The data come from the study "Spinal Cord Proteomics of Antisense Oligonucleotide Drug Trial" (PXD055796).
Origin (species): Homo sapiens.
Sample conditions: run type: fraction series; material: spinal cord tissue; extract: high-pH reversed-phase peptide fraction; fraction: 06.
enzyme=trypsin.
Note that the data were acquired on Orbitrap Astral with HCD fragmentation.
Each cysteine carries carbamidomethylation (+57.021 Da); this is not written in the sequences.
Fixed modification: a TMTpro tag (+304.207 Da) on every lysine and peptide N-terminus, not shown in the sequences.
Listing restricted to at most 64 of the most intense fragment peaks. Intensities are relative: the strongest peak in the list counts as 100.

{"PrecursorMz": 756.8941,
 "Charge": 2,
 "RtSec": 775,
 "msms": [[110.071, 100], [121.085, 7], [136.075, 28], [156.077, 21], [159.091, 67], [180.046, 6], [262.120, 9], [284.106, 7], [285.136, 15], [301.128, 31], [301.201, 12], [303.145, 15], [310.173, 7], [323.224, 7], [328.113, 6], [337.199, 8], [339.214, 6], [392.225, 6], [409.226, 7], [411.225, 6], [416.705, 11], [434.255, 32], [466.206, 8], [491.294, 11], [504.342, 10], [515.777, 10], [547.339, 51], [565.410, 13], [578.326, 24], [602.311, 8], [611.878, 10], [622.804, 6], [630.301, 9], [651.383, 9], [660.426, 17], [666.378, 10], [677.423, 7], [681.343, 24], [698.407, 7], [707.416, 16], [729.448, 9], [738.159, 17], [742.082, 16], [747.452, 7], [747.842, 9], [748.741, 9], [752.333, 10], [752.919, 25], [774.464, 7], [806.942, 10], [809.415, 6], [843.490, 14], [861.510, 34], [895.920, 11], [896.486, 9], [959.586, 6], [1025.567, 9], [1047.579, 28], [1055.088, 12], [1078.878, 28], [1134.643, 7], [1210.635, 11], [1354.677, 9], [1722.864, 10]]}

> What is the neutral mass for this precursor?
1511.774 Da; that is (m/z − 1.00728) times 2.

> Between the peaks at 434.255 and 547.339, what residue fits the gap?
Observed difference: 113.084. Matching residue: leucine or isoleucine (L/I). Residue mass: 113.084.

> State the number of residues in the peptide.
Residues: 9.

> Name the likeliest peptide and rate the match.
ELLSNWYHF (prob. 99%)

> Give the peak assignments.
m/z 110.071: immonium H
m/z 136.075: immonium Y
m/z 159.091: immonium W
m/z 285.136: y2-H2O
m/z 301.128: int. NW
m/z 303.145: y2
m/z 434.255: b1
m/z 466.206: y3
m/z 547.339: b2
m/z 660.426: b3
m/z 729.448: b4-H2O
m/z 747.452: b4
m/z 843.490: b5-H2O
m/z 861.510: b5
m/z 1047.579: b6
m/z 1210.635: b7